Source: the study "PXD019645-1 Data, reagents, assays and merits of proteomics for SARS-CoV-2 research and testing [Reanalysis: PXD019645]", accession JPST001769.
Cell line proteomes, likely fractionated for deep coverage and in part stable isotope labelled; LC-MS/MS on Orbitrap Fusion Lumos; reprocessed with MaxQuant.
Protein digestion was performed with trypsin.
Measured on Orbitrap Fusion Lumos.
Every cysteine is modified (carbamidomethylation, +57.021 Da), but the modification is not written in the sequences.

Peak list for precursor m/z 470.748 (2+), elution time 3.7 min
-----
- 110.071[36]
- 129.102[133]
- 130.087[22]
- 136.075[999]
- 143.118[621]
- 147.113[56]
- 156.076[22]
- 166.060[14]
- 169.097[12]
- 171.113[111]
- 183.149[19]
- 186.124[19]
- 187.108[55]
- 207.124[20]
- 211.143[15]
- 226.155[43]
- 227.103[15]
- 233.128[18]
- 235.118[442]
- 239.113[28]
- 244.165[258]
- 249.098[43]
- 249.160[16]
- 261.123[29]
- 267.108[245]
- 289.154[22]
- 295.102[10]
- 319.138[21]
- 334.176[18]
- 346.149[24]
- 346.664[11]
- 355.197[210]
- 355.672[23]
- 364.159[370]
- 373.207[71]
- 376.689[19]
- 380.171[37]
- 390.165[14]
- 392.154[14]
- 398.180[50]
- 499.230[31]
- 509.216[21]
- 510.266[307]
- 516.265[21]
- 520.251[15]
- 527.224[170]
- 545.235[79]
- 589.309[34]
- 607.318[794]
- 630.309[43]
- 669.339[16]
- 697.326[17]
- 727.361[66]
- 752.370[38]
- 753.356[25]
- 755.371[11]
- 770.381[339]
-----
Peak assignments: immonium Y (136.08), y5 (607.32), a2 (143.12), internal PH (235.12), internal PHE (364.16), y6 (770.38), y4 (510.27), y2 (244.17), internal HE (267.11), y3-18 (355.20), internal YPHE (527.22), y1-18 (129.10), b2 (171.11), y3 (373.21), y1 (147.11), internal YPH (398.18), internal HE-18 (249.10), y2-18 (226.16), y6-18 (752.37), immonium H (110.07), y5-18 (589.31), internal YP (261.12), internal HE-28 (239.11), y6-17 (753.36), internal PHE-18 (346.15), y1-17 (130.09), internal PH-28 (207.12), y6-18^2+ (376.69), b3 (334.18), internal YP-28 (233.13), b6 (697.33), a6 (669.34), internal EP (227.10)
Best hit: GIYPHEPK - 99%
Calculated mass: 939.4814 Da
Precursor neutral mass: 939.481 Da
Order not shown by the fragments: G1-I2